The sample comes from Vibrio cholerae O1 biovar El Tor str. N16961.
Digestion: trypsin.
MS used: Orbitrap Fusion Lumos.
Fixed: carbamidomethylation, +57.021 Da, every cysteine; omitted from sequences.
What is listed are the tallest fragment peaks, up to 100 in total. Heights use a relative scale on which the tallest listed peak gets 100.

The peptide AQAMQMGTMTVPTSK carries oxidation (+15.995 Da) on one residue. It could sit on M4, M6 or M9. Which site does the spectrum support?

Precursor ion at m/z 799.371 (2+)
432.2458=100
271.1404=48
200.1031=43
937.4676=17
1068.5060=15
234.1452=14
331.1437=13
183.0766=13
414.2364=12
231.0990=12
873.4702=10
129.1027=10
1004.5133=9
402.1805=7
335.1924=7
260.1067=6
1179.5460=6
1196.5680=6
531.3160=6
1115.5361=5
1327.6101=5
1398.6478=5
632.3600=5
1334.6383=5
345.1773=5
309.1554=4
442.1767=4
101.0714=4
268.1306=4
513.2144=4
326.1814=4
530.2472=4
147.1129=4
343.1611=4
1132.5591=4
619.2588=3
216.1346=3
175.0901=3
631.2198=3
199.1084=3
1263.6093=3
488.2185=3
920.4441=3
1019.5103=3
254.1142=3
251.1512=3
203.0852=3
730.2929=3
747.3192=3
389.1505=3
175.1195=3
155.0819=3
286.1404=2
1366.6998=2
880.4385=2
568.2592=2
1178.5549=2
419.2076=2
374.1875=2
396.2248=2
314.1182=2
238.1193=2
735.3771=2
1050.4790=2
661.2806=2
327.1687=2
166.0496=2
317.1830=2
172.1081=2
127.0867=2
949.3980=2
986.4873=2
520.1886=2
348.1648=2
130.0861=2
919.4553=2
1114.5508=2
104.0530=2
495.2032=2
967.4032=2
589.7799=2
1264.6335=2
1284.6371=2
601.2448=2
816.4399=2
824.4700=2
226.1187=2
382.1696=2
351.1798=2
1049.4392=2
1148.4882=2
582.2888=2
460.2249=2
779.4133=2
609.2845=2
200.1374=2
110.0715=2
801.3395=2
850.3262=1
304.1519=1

The ion evidence from b_6 at 661.2806, y_8 at 880.4385 and y_9 at 937.4676 matches a modified M9 and not a modification on M6. Agreement with b_4 at 402.1805, y_9 at 937.4676 and y_10 at 1068.5060 is found for M9 but not for M4. AQAMQMGTM[Oxidation]TVPTSK, modified at M9.

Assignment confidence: high, 99%
Peak labels: y_1 +K 147.1129, y_2 +S 234.1452, y_3 +T 335.1924, y_4 +P 432.2458, y_5 +V 531.3160, y_6 +T 632.3600, y_8 +TM[Oxidation] 880.4385, y_9 +G 937.4676, y_10 +M 1068.5060, y_11 +Q 1196.5680, y_12 +M 1327.6101, y_13 +A 1398.6478, b_2 +AQ 200.1031, b_3 +A 271.1404, b_4 +M 402.1805, b_6 +QM 661.2806, y_1-H2O 129.1027, y_1-NH3 130.0861, y_2-H2O 216.1346, y_3-H2O 317.1830, y_4-H2O 414.2364, y_9-CH4SO 873.4702, y_9-H2O 919.4553, y_9-NH3 920.4441, y_10-CH4SO 1004.5133, y_11-H2O 1178.5549, y_11-NH3 1179.5460, y_11-H2O 2+ 589.7799, y_12-CH4SO 1263.6093, y_13-CH4SO 1334.6383, b_2-NH3 183.0766, b_3-NH3 254.1142, b_5-NH3 513.2144, b_8-H2O 801.3395, b_11-H2O 1148.4882, a_2 172.1081, a_4 374.1875, int(AM-CO) 175.0901, int(PT) 199.1084, int(AM) 203.0852, int(MQ) 260.1067, int(PTS-H2O) 268.1306, int(PTS) 286.1404, int(QAM) 331.1437, Imm-Q 101.0714, Imm-M 104.0530